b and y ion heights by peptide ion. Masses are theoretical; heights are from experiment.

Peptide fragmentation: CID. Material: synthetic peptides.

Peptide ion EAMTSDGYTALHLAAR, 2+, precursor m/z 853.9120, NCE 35
```text
{246.156, 3} (y2+)
{317.193, 17} (y3+)
{332.127, 3} (b3+)
{430.277, 28} (y4+)
{433.175, 2} (b4+)
{508.288, 1} (y9++)
{520.207, 4} (b5+)
{536.799, 24} (y10++)
{567.336, 80} (y5+)
{594.312, 8} (y11++)
{635.234, 15} (b6+)
{637.828, 21} (y12++)
{639.277, 4} (b12++)
{680.420, 53} (y6+)
{688.352, 54} (y13++)
{692.256, 3} (b7+)
{751.457, 47} (y7+)
{753.872, 68} (y14++)
{766.856, 4} (b15++)
{789.391, 21} (y15++)
{956.367, 7} (b9+)
{1015.568, 20} (y9+)
{1027.404, 8} (b10+)
{1072.590, 100} (y10+)
{1140.488, 10} (b11+)
{1187.617, 38} (y11+)
{1274.649, 39} (y12+)
{1277.547, 22} (b12+)
{1375.696, 18} (y13+)
{1390.631, 21} (b13+)
{1461.668, 13} (b14+)
{1532.705, 11} (b15+)
{1577.774, 1} (y15+)
```

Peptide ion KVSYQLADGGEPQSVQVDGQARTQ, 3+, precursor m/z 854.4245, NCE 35
```text
{248.124, 4} (y2+)
{302.164, 1} (y5++)
{315.203, 1} (b3+)
{360.208, 1} (b6++)
{388.188, 1} (y7++)
{404.225, 13} (y3+)
{437.723, 2} (y8++)
{453.240, 4} (b8++)
{475.262, 21} (y4+)
{478.266, 4} (b4+)
{501.752, 10} (y9++)
{510.261, 3} (b10++)
{551.286, 5} (y10++)
{603.321, 12} (y5+)
{606.325, 7} (b5+)
{623.309, 4} (b12++)
{660.342, 40} (y6+)
{687.338, 9} (b13++)
{707.358, 97} (y13++)
{719.409, 13} (b6+)
{730.854, 8} (b14++)
{771.879, 50} (y14++)
{775.369, 69} (y7+)
{780.389, 74} (b15++)
{790.446, 33} (b7+)
{800.390, 31} (y15++)
{828.900, 24} (y16++)
{874.438, 36} (y8+)
{886.414, 29} (y17++)
{893.952, 57} (b17++)
{905.473, 32} (b8+)
{921.932, 13} (y18++)
{951.466, 38} (b18++)
{962.494, 9} (b9+)
{978.474, 6} (y19++)
{1002.496, 68} (y9+)
{1019.516, 11} (b10+)
{1042.504, 11} (y20++)
{1044.006, 37} (b20++)
{1079.524, 39} (b21++)
{1101.565, 19} (y10+)
{1124.035, 4} (y21++)
{1148.558, 72} (b11+)
{1157.575, 100} (b22++)
{1167.552, 11} (y22++)
{1188.597, 11} (y11+)
{1208.099, 81} (b23++)
{1245.611, 2} (b12+)
{1316.655, 3} (y12+)
{1373.670, 5} (b13+)
{1413.708, 5} (y13+)
{1460.702, 2} (b14+)
{1542.751, 3} (y14+)
{1559.770, 9} (b15+)
{1656.794, 1} (y16+)
{1687.829, 1} (b16+)
{1842.858, 1} (y18+)
```

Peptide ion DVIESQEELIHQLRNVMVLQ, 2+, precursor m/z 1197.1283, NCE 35
```text
{359.229, 1} (y3+)
{457.229, 1} (b4+)
{490.269, 1} (y4+)
{544.261, 1} (b5+)
{589.338, 1} (y5+)
{619.345, 1} (y10++)
{647.320, 1} (b11++)
{672.320, 1} (b6+)
{703.381, 1} (y6+)
{711.349, 1} (b12++)
{732.429, 1} (y12++)
{767.891, 1} (b13++)
{801.362, 3} (b7+)
{845.942, 5} (b14++)
{859.482, 12} (y7+)
{861.472, 1} (y14++)
{902.963, 16} (b15++)
{925.501, 1} (y15++)
{930.405, 8} (b8+)
{952.497, 50} (b16++)
{969.017, 3} (y16++)
{972.566, 14} (y8+)
{1018.018, 59} (b17++)
{1033.539, 5} (y17++)
{1043.489, 11} (b9+)
{1067.552, 100} (b18++)
{1090.081, 3} (y18++)
{1100.625, 18} (y9+)
{1124.094, 92} (b19++)
{1139.615, 8} (y19++)
{1156.573, 8} (b10+)
{1237.683, 47} (y10+)
{1293.632, 14} (b11+)
{1350.767, 12} (y11+)
{1421.691, 13} (b12+)
{1463.852, 7} (y12+)
{1534.775, 12} (b13+)
{1592.894, 5} (y13+)
{1690.876, 4} (b14+)
{1721.937, 3} (y14+)
{1804.919, 1} (b15+)
{1849.995, 1} (y15+)
{1903.987, 3} (b16+)
{1937.027, 1} (y16+)
```

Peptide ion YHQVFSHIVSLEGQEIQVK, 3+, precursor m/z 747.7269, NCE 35
```text
{215.098, 1} (b3++)
{244.166, 1} (y4++)
{246.181, 6} (y2+)
{264.632, 1} (b4++)
{301.130, 29} (b2+)
{338.166, 1} (b5++)
{374.240, 19} (y3+)
{401.227, 2} (y7++)
{429.188, 12} (b3+)
{450.212, 40} (b7++)
{465.748, 1} (y8++)
{487.324, 22} (y4+)
{506.754, 65} (b8++)
{522.290, 5} (y9++)
{528.257, 9} (b4+)
{556.288, 64} (b9++)
{565.806, 3} (y10++)
{599.804, 30} (b10++)
{615.340, 8} (y11++)
{616.366, 18} (y5+)
{656.346, 32} (b11++)
{671.882, 8} (y12++)
{675.325, 7} (b5+)
{720.867, 90} (b12++)
{740.412, 4} (y13++)
{749.378, 1} (b13++)
{762.357, 5} (b6+)
{783.928, 8} (y14++)
{801.446, 100} (y7+)
{813.407, 24} (b14++)
{877.928, 56} (b15++)
{899.416, 12} (b7+)
{906.996, 23} (y16++)
{930.489, 65} (y8+)
{934.471, 65} (b16++)
{971.026, 64} (y17++)
{1012.500, 9} (b8+)
{1039.555, 8} (y18++)
{1043.573, 16} (y9+)
{1111.568, 15} (b9+)
{1130.605, 53} (y10+)
{1198.600, 3} (b10+)
{1229.674, 25} (y11+)
{1311.684, 4} (b11+)
{1342.758, 2} (y12+)
{1440.727, 3} (b12+)
{1479.817, 1} (y13+)
{1497.749, 1} (b13+)
{1566.849, 1} (y14+)
```

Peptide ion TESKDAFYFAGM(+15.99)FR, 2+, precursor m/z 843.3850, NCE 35
```text
{318.130, 2} (b3+)
{322.187, 3} (y2+)
{446.225, 3} (b4+)
{454.210, 1} (y7++)
{469.223, 2} (y3+)
{526.244, 16} (y4+)
{545.248, 1} (b9++)
{561.251, 15} (b5+)
{563.263, 1} (y9++)
{597.281, 21} (y5+)
{609.277, 1} (b11++)
{632.289, 12} (b6+)
{682.795, 1} (b12++)
{684.824, 15} (y11++)
{728.340, 100} (y12++)
{744.350, 36} (y6+)
{756.329, 1} (b13++)
{779.357, 22} (b7+)
{792.861, 3} (y13++)
{907.413, 49} (y7+)
{942.420, 16} (b8+)
{1054.481, 32} (y8+)
{1089.489, 12} (b9+)
{1125.519, 29} (y9+)
{1160.526, 11} (b10+)
{1217.547, 2} (b11+)
{1240.546, 34} (y10+)
{1364.583, 2} (b12+)
{1368.641, 1} (y11+)
{1455.673, 3} (y12+)
{1511.651, 2} (b13+)
```

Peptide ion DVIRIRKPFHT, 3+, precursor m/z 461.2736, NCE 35
```text
{129.066, 1} (y2++)
{202.600, 1} (y3++)
{215.103, 3} (b2+)
{242.648, 1} (b4++)
{251.126, 1} (y4++)
{257.124, 2} (y2+)
{299.190, 1} (b5++)
{315.174, 1} (y5++)
{328.187, 1} (b3+)
{393.224, 4} (y6++)
{449.767, 100} (y7++)
{484.288, 4} (b4+)
{489.814, 3} (b8++)
{501.246, 6} (y4+)
{527.817, 5} (y8++)
{563.348, 17} (b9++)
{584.359, 9} (y9++)
{597.372, 3} (b5+)
{629.341, 2} (y5+)
{631.878, 45} (b10++)
{753.473, 1} (b6+)
{785.442, 1} (y6+)
{881.568, 1} (b7+)
{898.526, 1} (y7+)
{978.621, 1} (b8+)
{1054.627, 1} (y8+)
{1125.689, 1} (b9+)
```

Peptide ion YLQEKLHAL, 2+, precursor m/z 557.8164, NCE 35
```text
{203.139, 9} (y2+)
{227.145, 1} (y4++)
{277.155, 33} (b2+)
{291.192, 1} (y5++)
{340.198, 20} (y3+)
{388.221, 2} (b6++)
{405.213, 14} (b3+)
{419.743, 42} (y7++)
{453.282, 11} (y4+)
{456.751, 49} (b7++)
{476.285, 34} (y8++)
{492.269, 100} (b8++)
{534.256, 20} (b4+)
{581.377, 27} (y5+)
{662.351, 5} (b5+)
{710.420, 43} (y6+)
{775.435, 15} (b6+)
{838.478, 67} (y7+)
{912.494, 22} (b7+)
{951.562, 2} (y8+)
{983.531, 1} (b8+)
```

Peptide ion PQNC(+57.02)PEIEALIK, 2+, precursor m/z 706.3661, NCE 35
```text
{226.119, 16} (b2+)
{260.197, 6} (y2+)
{340.162, 13} (b3+)
{373.281, 4} (y3+)
{408.247, 1} (y7++)
{444.318, 17} (y4+)
{456.774, 2} (y8++)
{500.192, 20} (b4+)
{536.789, 2} (y9++)
{573.361, 14} (y5+)
{593.810, 2} (y10++)
{597.245, 2} (b5+)
{657.840, 8} (y11++)
{686.445, 10} (y6+)
{726.288, 8} (b6+)
{815.487, 3} (y7+)
{839.372, 8} (b7+)
{912.540, 100} (y8+)
{968.414, 13} (b8+)
{1039.451, 16} (b9+)
{1072.571, 30} (y9+)
{1152.535, 17} (b10+)
{1186.614, 88} (y10+)
{1265.620, 11} (b11+)
{1314.672, 1} (y11+)
```